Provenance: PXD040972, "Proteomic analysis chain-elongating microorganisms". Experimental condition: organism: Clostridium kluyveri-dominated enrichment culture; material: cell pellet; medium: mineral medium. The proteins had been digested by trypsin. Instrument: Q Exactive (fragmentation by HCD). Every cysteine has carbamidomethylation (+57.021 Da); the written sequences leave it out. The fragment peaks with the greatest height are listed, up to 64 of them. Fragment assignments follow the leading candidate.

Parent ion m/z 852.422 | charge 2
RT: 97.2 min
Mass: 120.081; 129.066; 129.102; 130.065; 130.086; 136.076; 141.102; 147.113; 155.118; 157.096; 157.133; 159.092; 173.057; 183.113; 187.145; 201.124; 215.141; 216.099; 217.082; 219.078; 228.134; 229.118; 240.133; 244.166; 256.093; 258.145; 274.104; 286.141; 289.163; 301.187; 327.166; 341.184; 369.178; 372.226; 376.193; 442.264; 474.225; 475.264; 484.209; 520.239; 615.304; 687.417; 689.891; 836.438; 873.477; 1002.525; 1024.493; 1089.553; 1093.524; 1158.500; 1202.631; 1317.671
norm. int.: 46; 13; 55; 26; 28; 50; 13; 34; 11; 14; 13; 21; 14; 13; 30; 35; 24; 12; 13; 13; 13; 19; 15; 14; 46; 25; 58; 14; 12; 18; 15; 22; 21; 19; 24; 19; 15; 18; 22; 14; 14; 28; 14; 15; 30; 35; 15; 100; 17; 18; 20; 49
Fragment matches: 289.163 (y3+); 376.193 (y4+); 475.264 (y5+); 687.417 (y7+); 873.477 (y9+); 1002.525 (y10+); 1089.553 (y11+); 1202.631 (y12+); 1317.671 (y13+); 173.057 (b2+); 274.104 (b3+); 615.304 (b6+); 256.093 (b3-H2O+); 369.178 (b4-H2O+); 484.209 (b5-H2O+); 286.141 (internal ADV)
Possible peptides:
1. GDTIDISEADVIVSGGR	firm
Chemical formula: C70H118N20O29 | Backbone bonds with an ion: 11 of 16 | Measured neutral mass: 1702.829 Da | Cleavage: one end was not made by the enzyme | Order not shown by the fragments: G1-D2, A9-D10, V11-I12, G15-R17